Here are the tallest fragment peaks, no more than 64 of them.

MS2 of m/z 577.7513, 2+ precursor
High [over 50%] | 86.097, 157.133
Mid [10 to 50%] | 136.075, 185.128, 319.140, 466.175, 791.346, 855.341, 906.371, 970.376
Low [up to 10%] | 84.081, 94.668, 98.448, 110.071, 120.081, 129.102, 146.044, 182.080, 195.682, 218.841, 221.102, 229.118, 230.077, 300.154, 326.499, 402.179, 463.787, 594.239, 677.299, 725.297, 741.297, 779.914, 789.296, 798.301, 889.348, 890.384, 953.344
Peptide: ALDGGFQM(+15.99)HY - 0.99
Modified residues: oxidation on M8
Molecular formula: C51H71N13O16S
Monoisotopic mass: 1153.4862 Da
Mass error: +1.6 ppm
Intensity explained: 89%
Backbone bonds with an ion: 7 of 9
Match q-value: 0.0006
Source protein: EP300-interacting inhibitor of differentiation 1 (EID1, Q9Y6B2)
Location: 142-151
Neutral mass: 1153.488 Da
Fragment ions: 157.133 (a2); 86.097 (imm L/I); 906.371 (y8-CH4SO); 185.128 (b2); 970.376 (y8); 319.140 (y2); 791.346 (y7-CH4SO); 855.341 (y7); 136.075 (imm Y); 466.175 (y3); 120.081 (imm F); 110.071 (imm H); 677.299 (y5-CH4SO); 741.297 (y5); 300.154 (b3); 229.118 (internal LD); 594.239 (y4); 402.179 (y3-CH4SO); 182.080 (y1); 953.344 (y8-NH3); 230.077 (internal DGG)

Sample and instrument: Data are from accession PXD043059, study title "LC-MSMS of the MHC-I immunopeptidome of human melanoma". The sample was obtained from Homo sapiens. Experimental condition: extract: MHC class I immunoprecipitated peptides. The workflow contained no protease digestion step. Instrument of acquisition: orbitrap.